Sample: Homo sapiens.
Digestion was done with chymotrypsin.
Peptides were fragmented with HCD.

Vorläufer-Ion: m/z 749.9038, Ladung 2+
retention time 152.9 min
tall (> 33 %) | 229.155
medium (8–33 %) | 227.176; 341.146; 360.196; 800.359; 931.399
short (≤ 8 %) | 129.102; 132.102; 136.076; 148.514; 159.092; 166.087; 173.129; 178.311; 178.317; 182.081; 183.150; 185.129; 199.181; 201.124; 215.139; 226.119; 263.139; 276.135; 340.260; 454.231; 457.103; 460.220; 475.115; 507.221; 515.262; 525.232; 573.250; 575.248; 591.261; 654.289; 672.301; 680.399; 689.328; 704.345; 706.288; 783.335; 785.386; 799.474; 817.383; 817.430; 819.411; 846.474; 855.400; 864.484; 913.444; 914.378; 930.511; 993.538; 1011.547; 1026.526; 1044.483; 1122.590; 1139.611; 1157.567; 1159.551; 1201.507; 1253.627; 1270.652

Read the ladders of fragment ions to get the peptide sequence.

Converting the precursor at m/z 749.9038 (2+) to neutral mass gives 1497.793 Da.

Start at 19.018 (water plus a proton) and follow the y series from the C-terminus:
y1 132.102: +113.084 = L/I
y2 229.155: +97.053 = P
y3 360.196: +131.041 = M
y? 819.411: +459.215 = residues not identified by this step
y? 1159.551: +340.140 = residues not identified by this step
MH+ minus the last y ion: 339.25 = residues not identified by this step

From the N-terminus, the b series, with one proton (1.007) as its origin:
b2 227.176: +226.169 = a mass that would fit L/I + L/I
b3 340.260: +113.084 = L/I
b? 680.399: +340.139 = residues not identified by this step
b? 864.484: +184.085 = possibly P + S
b? 1011.547: +147.063 = F
b? 1139.611: +128.064 = Q
b? 1270.652: +131.041 = M
The gap from the last b ion to the whole peptide (MH+, less water) is 210.14, which corresponds to possibly L/I + P

Together the steps give [226.169]L[340.139][184.085]FQMPL, with each open stretch written as its mass. I and L are not distinguished.

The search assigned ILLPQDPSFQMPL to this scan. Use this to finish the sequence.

226.169 = IL (calculated 226.168)
340.139 = PQD (calculated 340.138)
184.085 = PS (calculated 184.085)
The whole peptide comes to 1497.790 Da, against 1497.793 measured.

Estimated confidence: 99%
Peaks accounted for:
| m/z | ion |
|---|---|
| 132.102 | y_1 |
| 229.155 | y_2 |
| 360.196 | y_3 |
| 819.411 | y_7 |
| 1159.551 | y_10 |
| 227.176 | b_2 |
| 340.260 | b_3 |
| 680.399 | b_6 |
| 864.484 | b_8 |
| 1011.547 | b_9 |
| 1139.611 | b_10 |
| 1270.652 | b_11 |
| 704.345 | y_6-H2O |
| 1044.483 | y_9-H2O |
| 846.474 | b_8-H2O |
| 993.538 | b_9-H2O |
| 1122.590 | b_10-NH3 |
| 1253.627 | b_11-NH3 |
| 199.181 | a_2 |
| 226.119 | internal PQ |
| 276.135 | internal FQ |
| 341.146 | internal PQD |
| 454.231 | internal LPQD |
| 460.220 | internal PSFQ |
| 525.232 | internal PQDPS |
| 591.261 | internal PSFQM |
| 672.301 | internal PQDPSF |